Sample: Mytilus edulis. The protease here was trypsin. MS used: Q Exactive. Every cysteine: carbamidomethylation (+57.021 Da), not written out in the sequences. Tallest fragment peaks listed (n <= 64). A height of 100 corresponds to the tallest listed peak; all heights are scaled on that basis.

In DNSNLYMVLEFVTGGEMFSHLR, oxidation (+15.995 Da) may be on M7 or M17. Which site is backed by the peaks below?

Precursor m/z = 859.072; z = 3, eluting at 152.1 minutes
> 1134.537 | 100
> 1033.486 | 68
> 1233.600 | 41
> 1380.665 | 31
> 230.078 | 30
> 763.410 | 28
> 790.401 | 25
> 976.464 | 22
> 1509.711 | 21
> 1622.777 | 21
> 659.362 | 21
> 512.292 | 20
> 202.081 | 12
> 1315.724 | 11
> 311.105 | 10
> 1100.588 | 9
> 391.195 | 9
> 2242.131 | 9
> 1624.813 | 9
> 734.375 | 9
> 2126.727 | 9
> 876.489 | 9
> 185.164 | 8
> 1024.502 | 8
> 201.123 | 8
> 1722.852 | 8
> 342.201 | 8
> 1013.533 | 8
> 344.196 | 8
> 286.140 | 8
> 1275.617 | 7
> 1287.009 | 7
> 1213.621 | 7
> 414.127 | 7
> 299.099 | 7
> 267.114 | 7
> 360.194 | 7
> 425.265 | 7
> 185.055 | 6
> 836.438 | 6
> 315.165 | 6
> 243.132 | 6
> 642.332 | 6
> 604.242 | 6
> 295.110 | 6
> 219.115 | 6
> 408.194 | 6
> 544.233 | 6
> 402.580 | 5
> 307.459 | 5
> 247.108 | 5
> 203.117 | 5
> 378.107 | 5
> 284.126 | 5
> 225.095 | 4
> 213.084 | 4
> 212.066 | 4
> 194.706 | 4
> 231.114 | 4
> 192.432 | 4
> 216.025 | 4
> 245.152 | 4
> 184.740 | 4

y10 at 1134.537, y11 at 1233.600 and y12 at 1380.665 can be explained by M7 but not by M17. With the modification at M7, the peptide reads DNSNLYM[Oxidation]VLEFVTGGEMFSHLR.

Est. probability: 99%
Fragment assignments:
m/z 425.27: y3
m/z 512.29: y4
m/z 659.36: y5
m/z 790.40: y6
m/z 976.46: y8
m/z 1033.49: y9
m/z 1134.54: y10
m/z 1233.60: y11
m/z 1380.67: y12
m/z 1509.71: y13
m/z 1622.78: y14
m/z 230.08: b2
m/z 544.23: b5
m/z 642.33: y5-NH3
m/z 212.07: b2-H2O
m/z 299.10: b3-H2O
m/z 414.13: b4-NH3
m/z 202.08: a2
m/z 201.12: VT internal
m/z 243.13: LE internal
m/z 311.11: YM[Oxidation] internal
m/z 315.17: SNL internal
m/z 342.20: VLE internal
m/z 360.19: M[Oxidation]VL internal
m/z 391.20: NLY internal